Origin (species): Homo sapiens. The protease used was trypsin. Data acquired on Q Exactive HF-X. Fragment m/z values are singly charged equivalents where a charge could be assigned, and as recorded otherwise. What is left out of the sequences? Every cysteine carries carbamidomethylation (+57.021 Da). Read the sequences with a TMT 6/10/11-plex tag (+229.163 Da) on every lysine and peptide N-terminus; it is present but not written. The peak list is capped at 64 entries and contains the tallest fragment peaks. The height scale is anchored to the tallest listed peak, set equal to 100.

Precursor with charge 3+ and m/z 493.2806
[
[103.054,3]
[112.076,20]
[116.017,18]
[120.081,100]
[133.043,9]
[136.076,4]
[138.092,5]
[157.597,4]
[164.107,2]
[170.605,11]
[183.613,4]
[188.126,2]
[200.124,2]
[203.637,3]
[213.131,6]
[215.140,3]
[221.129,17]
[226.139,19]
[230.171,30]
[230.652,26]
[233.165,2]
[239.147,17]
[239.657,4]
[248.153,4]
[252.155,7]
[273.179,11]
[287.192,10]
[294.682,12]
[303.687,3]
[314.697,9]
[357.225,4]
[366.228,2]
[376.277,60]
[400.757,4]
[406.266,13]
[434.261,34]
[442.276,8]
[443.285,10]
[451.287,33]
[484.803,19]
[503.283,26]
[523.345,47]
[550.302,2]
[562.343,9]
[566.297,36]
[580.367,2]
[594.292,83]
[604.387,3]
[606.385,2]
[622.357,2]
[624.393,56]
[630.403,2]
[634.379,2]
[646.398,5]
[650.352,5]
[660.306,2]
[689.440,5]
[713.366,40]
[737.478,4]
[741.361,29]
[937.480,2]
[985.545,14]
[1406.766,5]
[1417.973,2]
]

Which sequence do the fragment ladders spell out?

The neutral mass calculated from the precursor m/z 493.2806 and charge 3+ is 1476.820 Da.

y ladder as read from the C-terminus, with water plus a proton (19.018) as the base:
y1 376.277: +357.259 = K(+229.16)
y2 523.345: +147.068 = F
y3 624.393: +101.048 = T
y4 737.478: +113.085 = L/I
Beyond the last y ion, up to the whole peptide (MH+): 740.35 = an unresolved gap

b series, N-terminal end first, starting from the mass of a proton (1.007):
b1 287.192: +286.185 = G with the terminal +229.16
b2 434.261: +147.069 = F
b3 594.292: +160.031 = C(+57.02)
b4 741.361: +147.069 = F

Sequence matched: GFCFITFK (theoretical mass 1476.820 Da). These steps cannot tell L from I.

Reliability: firm
Ion assignments: 376.277 is y1, 523.345 is y2, 624.393 is y3, 737.478 is y4, 287.192 is b1, 434.261 is b2, 594.292 is b3, 741.361 is b4, 606.385 is y3-H2O, 937.480 is b6-H2O, 406.266 is a2, 566.297 is a3, 713.366 is a4, 215.140 is int. IT, 120.081 is imm. F, 133.043 is imm. C(cam), 230.171 is whole tag